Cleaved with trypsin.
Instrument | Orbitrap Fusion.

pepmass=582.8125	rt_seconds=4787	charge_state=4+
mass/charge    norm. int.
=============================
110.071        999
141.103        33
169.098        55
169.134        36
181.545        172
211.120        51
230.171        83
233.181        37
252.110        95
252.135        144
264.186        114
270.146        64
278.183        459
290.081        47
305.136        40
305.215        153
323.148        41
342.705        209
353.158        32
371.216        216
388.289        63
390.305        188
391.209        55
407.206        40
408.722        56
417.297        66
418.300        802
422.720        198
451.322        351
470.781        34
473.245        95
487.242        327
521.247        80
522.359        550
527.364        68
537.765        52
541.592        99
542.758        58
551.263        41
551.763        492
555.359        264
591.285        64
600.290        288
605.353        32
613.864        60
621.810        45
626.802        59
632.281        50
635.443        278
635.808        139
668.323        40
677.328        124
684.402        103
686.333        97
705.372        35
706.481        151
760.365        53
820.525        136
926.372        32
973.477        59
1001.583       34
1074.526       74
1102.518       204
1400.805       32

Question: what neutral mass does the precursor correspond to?
The neutral mass is 2327.221 Da, from (m/z − 1.00728) × 4.

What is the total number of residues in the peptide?
The peptide has 16 residues.

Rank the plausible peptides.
{"[TMTpro]-IHEGCEEPATHNALAK[TMTpro]": 0.99}

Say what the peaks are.
y1	451.322
y2	522.359
y3	635.443
y4	706.481
y5	820.525
y9(2+)	613.864
b1	418.300
b2	555.359
b2(2+)	278.183
b3	684.402
b3(2+)	342.705
b4(2+)	371.216
b5(2+)	422.720
b6	973.477
b6(2+)	487.242
b7	1102.518
b7(2+)	551.763
b8(2+)	600.290
b9(2+)	635.808
b10(2+)	686.333
b12(3+)	541.592
y6-NH3(2+)	470.781
y9-NH3(2+)	605.353
b7-H2O(2+)	542.758
b8-H2O(2+)	591.285
b9-H2O(2+)	626.802
b10-H2O(2+)	677.328
a1	390.305
a2	527.364
a7	1074.526
int(PA-CO)	141.103
int(PA)	169.098
int(HN)	252.110
int(PAT-H2O)	252.135
int(PAT)	270.146
int(EGC)	290.081
int(HNA)	323.148
int(THN)	353.158
int(PATH)	407.206
int(PATHN)	521.247
imm. H	110.071
tag ion	305.215

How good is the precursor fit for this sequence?
Taking 582.8120 as the calculated m/z, the error equals +0.9 ppm.

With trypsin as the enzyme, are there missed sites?
Zero missed sites.